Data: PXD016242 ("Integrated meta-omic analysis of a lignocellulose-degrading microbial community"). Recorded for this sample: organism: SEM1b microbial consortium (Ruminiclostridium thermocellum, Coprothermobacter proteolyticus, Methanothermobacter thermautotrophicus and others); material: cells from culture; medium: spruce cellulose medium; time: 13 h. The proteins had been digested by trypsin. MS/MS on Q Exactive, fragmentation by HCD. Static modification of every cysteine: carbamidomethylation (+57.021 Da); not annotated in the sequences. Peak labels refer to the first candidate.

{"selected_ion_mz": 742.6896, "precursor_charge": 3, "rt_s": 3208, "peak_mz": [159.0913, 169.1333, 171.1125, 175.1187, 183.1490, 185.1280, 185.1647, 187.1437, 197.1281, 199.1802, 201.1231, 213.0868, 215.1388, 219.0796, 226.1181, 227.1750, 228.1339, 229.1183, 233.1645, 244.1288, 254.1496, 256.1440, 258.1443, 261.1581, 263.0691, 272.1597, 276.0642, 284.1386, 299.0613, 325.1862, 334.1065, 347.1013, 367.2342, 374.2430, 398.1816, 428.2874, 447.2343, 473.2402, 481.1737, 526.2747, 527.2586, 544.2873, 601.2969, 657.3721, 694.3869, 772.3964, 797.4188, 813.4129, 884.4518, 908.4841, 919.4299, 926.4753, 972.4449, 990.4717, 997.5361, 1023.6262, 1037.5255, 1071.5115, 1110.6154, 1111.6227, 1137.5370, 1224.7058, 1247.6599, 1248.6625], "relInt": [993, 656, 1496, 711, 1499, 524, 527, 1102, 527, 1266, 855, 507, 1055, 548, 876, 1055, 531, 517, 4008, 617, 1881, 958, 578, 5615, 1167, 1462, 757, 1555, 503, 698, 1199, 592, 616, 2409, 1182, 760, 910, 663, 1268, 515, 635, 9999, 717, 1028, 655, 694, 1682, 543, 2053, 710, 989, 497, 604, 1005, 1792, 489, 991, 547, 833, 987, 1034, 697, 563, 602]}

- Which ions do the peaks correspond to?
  [(261.1581, "y2"), (447.2343, "y3"), (544.2873, "y4"), (657.3721, "y5"), (772.3964, "y6"), (1137.5370, "y9"), (171.1125, "b2"), (272.1597, "b3"), (244.1288, "y2-NH3"), (526.2747, "y4-H2O"), (926.4753, "y8-CH4SO"), (254.1496, "b3-H2O"), (367.2342, "b4-H2O"), (527.2586, "b5-H2O"), (972.4449, "b10-H2O"), (1071.5115, "b11-H2O"), (258.1443, "int(SAV)"), (334.1065, "int(AM(ox)D)"), (347.1013, "int(CDA)"), (398.1816, "int(PWN)"), (481.1737, "int(FAM(ox)D)"), (159.0913, "immonium W")]

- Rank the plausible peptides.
  GLTLCDATSAVFAM(ox)DIPWNK
Conf.: 99%

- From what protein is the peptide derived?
  phosphoserine transaminase (Cthe_0295, A3DC54, Acetivibrio thermocellus), residues 161 to 180.

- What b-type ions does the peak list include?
  b2 and b3.